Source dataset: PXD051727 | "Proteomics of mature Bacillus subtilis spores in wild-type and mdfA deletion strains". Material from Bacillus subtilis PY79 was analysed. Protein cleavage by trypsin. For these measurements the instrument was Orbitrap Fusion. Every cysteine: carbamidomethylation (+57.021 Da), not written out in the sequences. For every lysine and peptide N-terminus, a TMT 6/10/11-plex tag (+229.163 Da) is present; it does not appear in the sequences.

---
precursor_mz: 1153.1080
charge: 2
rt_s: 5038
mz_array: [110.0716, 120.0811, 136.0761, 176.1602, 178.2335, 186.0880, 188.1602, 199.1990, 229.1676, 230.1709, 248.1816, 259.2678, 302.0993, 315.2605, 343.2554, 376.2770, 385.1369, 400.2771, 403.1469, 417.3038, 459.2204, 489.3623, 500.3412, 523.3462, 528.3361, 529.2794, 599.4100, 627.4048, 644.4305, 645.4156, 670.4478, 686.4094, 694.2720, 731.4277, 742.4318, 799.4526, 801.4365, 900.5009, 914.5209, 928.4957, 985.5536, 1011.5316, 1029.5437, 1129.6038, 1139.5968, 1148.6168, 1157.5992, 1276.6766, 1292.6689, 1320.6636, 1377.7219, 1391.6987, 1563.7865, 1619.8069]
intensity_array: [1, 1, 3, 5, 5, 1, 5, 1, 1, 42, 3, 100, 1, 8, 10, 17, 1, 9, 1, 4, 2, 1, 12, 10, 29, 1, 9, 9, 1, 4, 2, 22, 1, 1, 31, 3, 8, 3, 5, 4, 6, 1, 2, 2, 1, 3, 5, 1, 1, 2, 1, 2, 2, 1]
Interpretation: LGQVN(deam)GETQYALDYFK
P(correct): 99%
Alternative assignments: none
Modifications: deamidation on N5 | Bond coverage: 15 of 15 | Protein match: Manganese-dependent inorganic pyrophosphatase (ppaC, P37487) | Location: 39-54
What each peak is:
cleaved tag 230.17
b5 742.43
b3 528.34
y3 686.41
y1 376.28
a3 500.34
b1 343.26
y2 523.35
b4 627.40
a4 599.41
b2 400.28
y4 801.44
a1 315.26
y6 985.55
y5 914.52
b9 1157.60
b7 928.50
immonium Y 136.08
a7 900.50
y7 1148.62
b6 799.45
b8 1029.54
b10 1320.66
y11 1563.79
a9 1129.60
b11 1391.70
b9-H2O 1139.60
a10 1292.67
y8 1276.68
internal-GQ 186.09
b8-H2O 1011.53
y9 1377.72
b13 1619.81
internal-N(deam)GET 403.15
immonium F 120.08
internal-N(deam)GE 302.10